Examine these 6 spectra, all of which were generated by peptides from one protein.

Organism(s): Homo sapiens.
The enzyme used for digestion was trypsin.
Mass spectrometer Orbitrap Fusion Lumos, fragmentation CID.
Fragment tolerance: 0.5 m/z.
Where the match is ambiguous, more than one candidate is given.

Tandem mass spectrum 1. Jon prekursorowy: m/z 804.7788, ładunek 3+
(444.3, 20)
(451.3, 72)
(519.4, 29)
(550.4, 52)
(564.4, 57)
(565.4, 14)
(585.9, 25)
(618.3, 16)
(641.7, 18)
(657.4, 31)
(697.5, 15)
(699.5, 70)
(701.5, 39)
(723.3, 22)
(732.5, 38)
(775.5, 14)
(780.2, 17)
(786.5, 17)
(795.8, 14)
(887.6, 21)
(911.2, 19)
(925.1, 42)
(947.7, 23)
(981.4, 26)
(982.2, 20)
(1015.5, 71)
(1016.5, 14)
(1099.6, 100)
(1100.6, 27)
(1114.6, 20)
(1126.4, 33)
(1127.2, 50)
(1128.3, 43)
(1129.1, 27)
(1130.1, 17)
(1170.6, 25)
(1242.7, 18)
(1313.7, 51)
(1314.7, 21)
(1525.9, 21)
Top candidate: [TMTpro]-VDVNAPDVQAPDWHLK[TMTpro] (99%)
Peak assignments: {"451.3": "y_1", "564.4": "y_2", "701.5": "y_3", "887.6": "y_4", "444.3": "y_4++", "1099.6": "y_6", "550.4": "y_6++", "1170.6": "y_7", "585.9": "y_7++", "699.5": "y_9++", "947.7": "y_14++", "519.4": "b_2", "618.3": "b_3", "732.5": "b_4", "1015.5": "b_7", "1114.6": "b_8", "1242.7": "b_9", "1313.7": "b_10", "657.4": "b_10++", "1525.9": "b_12", "925.1": "b_14++", "981.4": "b_15++", "786.5": "b_5-NH3", "775.5": "a_5", "565.4": "y_2 M+1", "1016.5": "b_7 M+1", "1100.6": "y_6 M+1", "1314.7": "b_10 M+1"}

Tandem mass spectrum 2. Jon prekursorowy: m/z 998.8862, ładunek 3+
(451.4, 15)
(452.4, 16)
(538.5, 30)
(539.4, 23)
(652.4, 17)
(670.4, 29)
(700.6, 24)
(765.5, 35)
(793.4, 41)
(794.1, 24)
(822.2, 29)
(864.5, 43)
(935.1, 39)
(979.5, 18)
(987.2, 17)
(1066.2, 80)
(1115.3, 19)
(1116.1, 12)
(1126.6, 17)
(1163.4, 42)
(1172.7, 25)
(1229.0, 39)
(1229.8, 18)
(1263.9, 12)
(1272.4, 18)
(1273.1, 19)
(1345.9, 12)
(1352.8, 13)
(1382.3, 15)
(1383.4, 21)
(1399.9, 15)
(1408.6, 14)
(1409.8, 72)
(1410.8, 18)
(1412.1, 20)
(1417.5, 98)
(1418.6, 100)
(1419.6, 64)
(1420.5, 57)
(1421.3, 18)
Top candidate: [TMTpro]-FSMPSLK[TMTpro]GEGPEFDVNLSK[TMTpro] (99%)
Peak assignments: {"451.4": "y_1", "538.5": "y_2", "765.5": "y_4", "864.5": "y_5", "979.5": "y_6", "1126.6": "y_7", "1352.8": "y_9", "1409.8": "y_10", "1163.4": "y_16++", "1229.0": "y_17++", "1272.4": "y_18++", "452.4": "b_1", "670.4": "b_3", "1399.9": "b_7", "700.6": "b_7++", "793.4": "b_9++", "822.2": "b_10++", "935.1": "b_12++", "1066.2": "b_14++", "1172.7": "b_16++", "1273.1": "b_18++", "652.4": "b_3-H2O", "1263.9": "b_18-H2O++ or y_18-NH3++", "1410.8": "y_10 M+1"}

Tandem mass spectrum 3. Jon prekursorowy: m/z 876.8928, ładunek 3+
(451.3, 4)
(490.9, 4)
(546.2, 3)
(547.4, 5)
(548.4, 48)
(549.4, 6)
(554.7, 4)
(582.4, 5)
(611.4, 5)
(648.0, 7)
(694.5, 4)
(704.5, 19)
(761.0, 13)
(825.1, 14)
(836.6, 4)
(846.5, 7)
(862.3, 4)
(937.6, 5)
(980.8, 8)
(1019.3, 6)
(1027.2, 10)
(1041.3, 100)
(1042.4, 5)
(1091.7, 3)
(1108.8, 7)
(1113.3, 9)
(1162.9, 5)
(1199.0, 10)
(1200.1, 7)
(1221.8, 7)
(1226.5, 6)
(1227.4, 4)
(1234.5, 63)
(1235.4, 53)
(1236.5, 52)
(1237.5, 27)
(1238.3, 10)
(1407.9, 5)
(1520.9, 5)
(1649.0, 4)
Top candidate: [TMTpro]-VK[TMTpro]TPEMIIQK[TMTpro]PK[TMTpro] (99%)
Peak assignments: {"451.3": "y_1", "548.4": "y_2", "980.8": "y_3", "490.9": "y_3++", "1108.8": "y_4", "1221.8": "y_5", "611.4": "y_5++", "846.5": "y_9++", "1113.3": "y_11++", "836.6": "b_2", "937.6": "b_3", "582.4": "b_5++", "648.0": "b_6++", "1407.9": "b_7", "704.5": "b_7++", "1520.9": "b_8", "761.0": "b_8++", "1649.0": "b_9", "825.1": "b_9++", "1041.3": "b_10++", "1091.7": "y_4-NH3", "549.4": "y_2 M+1"}

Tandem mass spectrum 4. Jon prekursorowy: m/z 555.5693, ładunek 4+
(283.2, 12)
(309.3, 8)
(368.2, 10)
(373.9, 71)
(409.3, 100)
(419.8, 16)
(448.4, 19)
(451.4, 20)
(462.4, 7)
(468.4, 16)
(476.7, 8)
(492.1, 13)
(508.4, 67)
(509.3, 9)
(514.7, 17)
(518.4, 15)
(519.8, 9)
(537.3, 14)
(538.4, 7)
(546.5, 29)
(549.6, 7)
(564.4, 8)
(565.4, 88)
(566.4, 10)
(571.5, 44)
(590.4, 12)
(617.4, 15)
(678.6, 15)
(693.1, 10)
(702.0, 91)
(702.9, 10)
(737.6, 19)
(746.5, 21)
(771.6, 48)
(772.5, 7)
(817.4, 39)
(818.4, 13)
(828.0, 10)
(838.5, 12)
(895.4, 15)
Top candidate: [TMTpro]-VNVEAPDVNLEGLGGK[TMTpro] (99%)
Peak assignments: {"451.4": "y_1", "508.4": "y_2", "565.4": "y_3", "283.2": "y_3++", "368.2": "y_5++", "546.5": "y_8++", "702.0": "y_11++", "737.6": "y_12++", "518.4": "b_2", "617.4": "b_3", "746.5": "b_4", "373.9": "b_4++", "817.4": "b_5", "409.3": "b_5++", "771.6": "b_12++", "828.0": "b_13++", "693.1": "y_11-H2O++", "678.6": "b_10++ or y_4", "509.3": "y_2 M+1", "566.4": "y_3 M+1", "818.4": "b_5 M+1"}

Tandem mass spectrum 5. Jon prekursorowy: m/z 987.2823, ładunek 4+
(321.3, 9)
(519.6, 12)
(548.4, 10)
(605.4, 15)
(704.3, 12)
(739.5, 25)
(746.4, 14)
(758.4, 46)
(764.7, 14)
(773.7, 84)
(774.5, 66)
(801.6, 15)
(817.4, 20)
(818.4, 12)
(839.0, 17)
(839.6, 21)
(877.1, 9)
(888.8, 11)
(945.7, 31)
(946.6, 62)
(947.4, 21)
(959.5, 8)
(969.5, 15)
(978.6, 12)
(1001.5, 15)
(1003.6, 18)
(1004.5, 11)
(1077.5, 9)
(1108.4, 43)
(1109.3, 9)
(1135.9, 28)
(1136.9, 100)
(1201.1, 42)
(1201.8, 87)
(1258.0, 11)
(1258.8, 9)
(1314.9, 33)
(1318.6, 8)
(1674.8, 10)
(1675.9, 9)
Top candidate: [TMTpro]-GDINIEGPSMNIEGPDLNVEGPEGGLK[TMTpro]GPK[TMTpro] (99%)
Peak assignments: {"548.4": "y_2", "605.4": "y_3", "519.6": "y_4++", "746.4": "y_9++", "888.8": "y_12++", "945.7": "y_13++", "1108.4": "y_16++", "739.5": "y_16+++", "1136.9": "y_17++", "758.4": "y_17+++", "1201.1": "y_18++", "1258.0": "y_19++", "1314.9": "y_20++", "877.1": "y_20+++", "704.3": "b_4", "817.4": "b_5", "946.6": "b_6", "1003.6": "b_7", "1318.6": "b_10", "773.7": "b_12++", "1674.8": "b_13", "1135.9": "b_19++", "839.0": "y_19+++ or y_11++", "1077.5": "b_18-H2O++ or b_18-NH3++", "818.4": "b_5 M+1", "947.4": "b_6 M+1", "1004.5": "b_7 M+1", "1675.9": "b_13 M+1"}

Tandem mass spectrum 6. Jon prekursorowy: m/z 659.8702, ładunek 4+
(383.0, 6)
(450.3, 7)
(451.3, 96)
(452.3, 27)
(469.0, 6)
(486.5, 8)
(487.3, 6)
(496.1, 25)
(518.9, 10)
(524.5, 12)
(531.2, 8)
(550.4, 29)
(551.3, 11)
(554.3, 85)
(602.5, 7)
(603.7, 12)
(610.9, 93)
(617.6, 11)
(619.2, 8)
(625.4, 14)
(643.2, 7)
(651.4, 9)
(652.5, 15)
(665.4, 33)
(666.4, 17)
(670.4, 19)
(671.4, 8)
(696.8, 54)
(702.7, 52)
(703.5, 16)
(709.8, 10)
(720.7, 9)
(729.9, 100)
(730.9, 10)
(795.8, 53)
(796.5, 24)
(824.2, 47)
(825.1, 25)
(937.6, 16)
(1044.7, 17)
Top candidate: [TMTpro]-FSMPGFK[TMTpro]GEGPEVDVK[TMTpro] (99%)
Peak assignments: {"451.3": "y_1", "550.4": "y_2", "665.4": "y_3", "383.0": "y_4++", "496.1": "y_6++", "524.5": "y_7++", "617.6": "y_9++", "670.4": "b_3", "486.5": "b_6++", "702.7": "b_7++", "795.8": "b_9++", "824.2": "b_10++", "551.3": "y_2 M+1", "666.4": "y_3 M+1", "671.4": "b_3 M+1"}

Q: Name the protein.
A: Neuroblast differentiation-associated protein AHNAK (AHNAK, Q09666).